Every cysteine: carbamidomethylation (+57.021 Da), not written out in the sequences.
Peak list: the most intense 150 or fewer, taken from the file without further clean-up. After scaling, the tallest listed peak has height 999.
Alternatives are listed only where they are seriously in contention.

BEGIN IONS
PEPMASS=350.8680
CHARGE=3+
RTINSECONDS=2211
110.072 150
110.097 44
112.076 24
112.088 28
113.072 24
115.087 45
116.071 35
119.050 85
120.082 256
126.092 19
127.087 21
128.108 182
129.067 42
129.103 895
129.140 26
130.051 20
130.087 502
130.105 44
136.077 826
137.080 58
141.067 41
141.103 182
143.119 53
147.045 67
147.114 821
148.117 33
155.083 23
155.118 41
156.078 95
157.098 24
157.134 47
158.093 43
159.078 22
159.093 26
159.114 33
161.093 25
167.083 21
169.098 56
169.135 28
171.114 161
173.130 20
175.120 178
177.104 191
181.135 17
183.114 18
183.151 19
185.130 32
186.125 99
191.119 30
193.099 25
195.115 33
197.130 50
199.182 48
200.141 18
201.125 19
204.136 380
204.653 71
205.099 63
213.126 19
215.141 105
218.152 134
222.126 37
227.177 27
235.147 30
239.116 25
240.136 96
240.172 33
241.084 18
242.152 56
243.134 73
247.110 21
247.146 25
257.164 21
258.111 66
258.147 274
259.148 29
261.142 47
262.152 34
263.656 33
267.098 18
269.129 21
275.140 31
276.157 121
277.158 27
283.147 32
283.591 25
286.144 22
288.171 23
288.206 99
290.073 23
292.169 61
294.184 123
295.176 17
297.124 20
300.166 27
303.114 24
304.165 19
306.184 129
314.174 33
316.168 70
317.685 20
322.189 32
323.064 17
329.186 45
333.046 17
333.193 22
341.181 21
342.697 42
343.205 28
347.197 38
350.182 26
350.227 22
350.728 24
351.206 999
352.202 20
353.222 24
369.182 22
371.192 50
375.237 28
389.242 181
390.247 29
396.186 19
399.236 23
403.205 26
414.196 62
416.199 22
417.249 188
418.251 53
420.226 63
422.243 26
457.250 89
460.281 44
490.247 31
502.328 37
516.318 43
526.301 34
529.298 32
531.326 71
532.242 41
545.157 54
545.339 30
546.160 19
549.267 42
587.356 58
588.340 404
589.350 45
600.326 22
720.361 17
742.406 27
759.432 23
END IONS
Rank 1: YKQELLEK - 0.99
Mods: none; Molecular formula: C48H79N11O15; Theoretical neutral mass: 1049.5757 Da; Precursor mass error: +6.1 ppm; Share of listed intensity explained: 35%; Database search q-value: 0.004; From protein: Probable glutamine--tRNA ligase (A0A8R2R210); Position in protein: 133-140; Species: Bombyx mori; Residues the ladder does not order: Y1-K2
Peaks accounted for: 147.114 (y1), 276.157 (y2), 389.242 (y3), 502.328 (y4), 759.432 (y6), 292.169 (b2), 420.226 (b3), 549.267 (b4), 275.140 (b4 2+), 129.103 (y1-H2O), 130.087 (y1-NH3), 258.147 (y2-H2O), 742.406 (y6-NH3), 403.205 (b3-NH3), 532.242 (b4-NH3), 136.077 (immonium Y), 137.080 (immonium Y iso1), 148.117 (y1 iso1), 259.148 (y2-H2O iso1), 277.158 (y2 iso1), 390.247 (y3 iso1)

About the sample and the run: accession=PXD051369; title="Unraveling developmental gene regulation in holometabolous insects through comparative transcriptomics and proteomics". Material from Bombyx mori was analysed. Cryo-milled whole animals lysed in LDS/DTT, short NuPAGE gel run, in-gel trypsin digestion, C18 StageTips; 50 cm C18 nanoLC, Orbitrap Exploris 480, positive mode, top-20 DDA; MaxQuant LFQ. Conditions of this sample: material: whole animal; time: egg, freshly laid (white); stage: egg. The enzyme used for digestion was trypsin. How were the spectra acquired? On Orbitrap Exploris 480, using HCD.